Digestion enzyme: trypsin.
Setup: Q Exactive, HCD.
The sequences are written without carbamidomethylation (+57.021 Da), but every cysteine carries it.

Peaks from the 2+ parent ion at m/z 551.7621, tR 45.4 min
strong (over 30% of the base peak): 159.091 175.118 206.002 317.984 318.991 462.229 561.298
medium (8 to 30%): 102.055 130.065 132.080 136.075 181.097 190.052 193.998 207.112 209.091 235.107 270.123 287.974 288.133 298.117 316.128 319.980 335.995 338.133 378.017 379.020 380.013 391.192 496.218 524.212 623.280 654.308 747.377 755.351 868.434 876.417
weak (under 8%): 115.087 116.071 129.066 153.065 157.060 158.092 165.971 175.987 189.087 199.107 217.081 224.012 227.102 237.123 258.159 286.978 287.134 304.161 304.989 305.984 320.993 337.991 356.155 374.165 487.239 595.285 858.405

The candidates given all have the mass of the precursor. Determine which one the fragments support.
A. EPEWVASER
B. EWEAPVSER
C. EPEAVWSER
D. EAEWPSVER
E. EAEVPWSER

The answer is A. Per candidate, the matched b and y ions number 9 for A, 5 for B, 7 for C, 3 for D and 4 for E.

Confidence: almost certain, 99%
Peak identities:
y1 +R	175.118
y2 +E	304.161
y3 +S	391.192
y4 +A	462.229
y5 +V	561.298
y6 +W	747.377
y7 +E	876.417
y8^2 +P	487.239
b2 +EP	227.102
y1-17	158.092
y2-17	287.134
y3-17	374.165
y7-18	858.405
b2-18	209.091
b3-18	338.133
b4-18	524.212
b5-18	623.280
a1	102.055
a2	199.107
internal SE-28	189.087
internal SE	217.081
internal EW-28	288.133
internal EW-18	298.117
internal EW	316.128
imm W	159.091